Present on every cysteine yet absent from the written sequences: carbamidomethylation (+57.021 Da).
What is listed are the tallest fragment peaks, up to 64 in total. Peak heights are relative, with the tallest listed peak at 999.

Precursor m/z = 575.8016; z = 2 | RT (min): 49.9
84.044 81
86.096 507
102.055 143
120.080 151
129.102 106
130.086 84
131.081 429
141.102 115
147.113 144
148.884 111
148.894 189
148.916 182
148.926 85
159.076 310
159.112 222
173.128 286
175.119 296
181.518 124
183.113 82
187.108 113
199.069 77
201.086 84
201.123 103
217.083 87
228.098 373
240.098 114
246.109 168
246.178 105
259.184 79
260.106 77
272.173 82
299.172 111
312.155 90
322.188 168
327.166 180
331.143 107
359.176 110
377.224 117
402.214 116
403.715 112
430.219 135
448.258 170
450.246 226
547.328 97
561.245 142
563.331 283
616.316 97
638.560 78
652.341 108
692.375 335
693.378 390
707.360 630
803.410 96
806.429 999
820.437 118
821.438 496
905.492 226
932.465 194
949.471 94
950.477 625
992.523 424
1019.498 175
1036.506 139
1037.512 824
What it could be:
1) SASVVCVAMVK [0.99]
PTMs: only the fixed ones
Molecular formula: C48H87N13O15S2
Monoisotopic mass: 1149.5886 Da
Error: +0.0 ppm
Cleavages seen: 9 of 10
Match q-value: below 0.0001
Source protein: FACT complex subunit (FACT140, A0A125YHC4)
Species: Toxoplasma gondii
Observed mass: 1149.589 Da
Residues the ladder does not order: S1-A2
Peak identities: 129.102 (y1-H2O+), 130.086 (y1-NH3+), 131.081 (a2+), 147.113 (y1+), 159.076 (b2+), 228.098 (b3-H2O+), 246.109 (b3+), 246.178 (y2+), 327.166 (b4-H2O+), 331.143 (internal CVA), 359.176 (internal VVC), 377.224 (y3+), 403.715 (y7++), 448.258 (y4+), 547.328 (y5+), 707.360 (y6+), 806.429 (y7+), 905.492 (y8+), 992.523 (y9+)

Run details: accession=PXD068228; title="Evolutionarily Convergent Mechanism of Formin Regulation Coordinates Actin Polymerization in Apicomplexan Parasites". Source organism: Toxoplasma gondii ME49. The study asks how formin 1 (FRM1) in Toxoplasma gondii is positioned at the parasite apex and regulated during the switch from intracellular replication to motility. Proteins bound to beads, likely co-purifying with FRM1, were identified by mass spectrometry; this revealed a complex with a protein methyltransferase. Sample details: strain: ME49; extract: in-gel tryptic digest. Protein digestion was performed with trypsin. Acquisition was done on Orbitrap Eclipse.